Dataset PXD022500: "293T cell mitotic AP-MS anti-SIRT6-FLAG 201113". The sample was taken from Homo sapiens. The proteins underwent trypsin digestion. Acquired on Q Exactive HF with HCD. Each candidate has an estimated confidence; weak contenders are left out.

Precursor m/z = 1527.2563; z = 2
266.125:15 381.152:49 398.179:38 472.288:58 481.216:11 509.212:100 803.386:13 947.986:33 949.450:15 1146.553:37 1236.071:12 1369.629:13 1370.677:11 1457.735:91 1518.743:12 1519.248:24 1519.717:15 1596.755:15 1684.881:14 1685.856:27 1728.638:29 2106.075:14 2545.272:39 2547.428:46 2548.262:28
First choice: (cam)-ADHQPLTEASYVNLPTIALC(cam)NTDSPLR
How sure: 0.20
Could also be: ADH(cam)QPLTEASYVNLPTIALC(cam)NTDSPLR (0.15); AD(cam)HQPLTEASYVNLPTIALC(cam)NTDSPLR (0.05)
Annotated peaks, taking the likeliest candidate: {"266.125": "int(HQ)", "381.152": "b3", "472.288": "y4", "481.216": "a4", "509.212": "b4", "949.450": "b8", "1146.553": "y10", "1369.629": "b12", "1457.735": "y13", "1518.743": "prec-NH3^2", "1519.248": "prec-NH3^2+i", "1596.755": "b14", "1684.881": "y15", "2545.272": "y23"}